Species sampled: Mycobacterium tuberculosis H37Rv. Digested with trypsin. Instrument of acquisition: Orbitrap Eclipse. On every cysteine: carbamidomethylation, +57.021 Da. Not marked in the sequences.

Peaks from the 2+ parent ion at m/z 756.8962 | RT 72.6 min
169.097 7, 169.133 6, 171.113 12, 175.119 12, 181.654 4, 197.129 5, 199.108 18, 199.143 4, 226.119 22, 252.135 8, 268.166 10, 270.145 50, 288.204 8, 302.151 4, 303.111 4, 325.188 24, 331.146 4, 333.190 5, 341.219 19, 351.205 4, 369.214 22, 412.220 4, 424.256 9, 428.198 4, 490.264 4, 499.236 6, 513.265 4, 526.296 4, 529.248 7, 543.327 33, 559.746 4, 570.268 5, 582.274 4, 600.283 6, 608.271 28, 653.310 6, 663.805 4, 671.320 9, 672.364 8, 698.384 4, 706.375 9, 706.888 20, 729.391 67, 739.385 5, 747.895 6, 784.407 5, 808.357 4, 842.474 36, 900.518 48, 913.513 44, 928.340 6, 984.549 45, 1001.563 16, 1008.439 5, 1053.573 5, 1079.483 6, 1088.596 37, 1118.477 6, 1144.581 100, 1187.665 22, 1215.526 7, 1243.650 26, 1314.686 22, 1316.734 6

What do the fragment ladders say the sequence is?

The precursor appears at m/z 756.8962 with charge 2+; its neutral mass is 1511.778 Da.

y ladder, starting at 19.018 for water plus a proton, read from the C-terminus:
y1 175.119: +156.101 = R
y3 333.190: +158.071 = tentatively A + S, or G + T, order unknown
y5 543.327: +210.137 = tentatively L/I + P, order unknown
y6 672.364: +129.037 = E
y7 729.391: +57.027 = G
y8 842.474: +113.083 = L/I
y9 913.513: +71.039 = A
y10 984.549: +71.036 = A
y11 1144.581: +160.032 = C(+57.02)
y12 1243.650: +99.069 = V
y13 1314.686: +71.036 = A
How far from the last y ion to MH+? 198.10 = tentatively P + T, order unknown

b-ion ladder, read starting at the N-terminus, from a single proton (1.007):
b2 199.108: +198.101 = tentatively P + T, order unknown
b3 270.145: +71.037 = A
b4 369.214: +99.069 = V
b5 529.248: +160.034 = C(+57.02)
b6 600.283: +71.035 = A
b7 671.320: +71.037 = A
b8 784.407: +113.087 = L/I

These singly charged ions give only part of the sequence: [198.101]AVCAALGE[210.137][158.071]R. Mass does not tell L from I, so L stands for either.

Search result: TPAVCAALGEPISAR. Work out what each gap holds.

198.101 = TP (calculated 198.100)
210.137 = PI (calculated 210.137)
158.071 = SA (calculated 158.069)
The peptide's calculated mass is 1511.777 Da.

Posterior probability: 0.99
Ion assignments:
ion	m/z
int. PA	169.097
a2	171.113
y1	175.119
b2	199.108
b3-H2O	252.135
int. PAV	268.166
b3	270.145
int. CAA	303.111
int. AVC	331.146
y3	333.190
a4	341.219
b4-H2O	351.205
b4	369.214
int. PAVC	428.198
int. PAVCA	499.236
y5-NH3	526.296
b5	529.248
y5	543.327
int. PAVCAA	570.268
b6-H2O	582.274
b6	600.283
b7-H2O	653.310
b7	671.320
y6	672.364
y14^2	706.375
y7	729.391
parent-H2O^2	747.895
b8	784.407
y8	842.474
y9	913.513
y10	984.549
y11	1144.581
y12	1243.650
y13	1314.686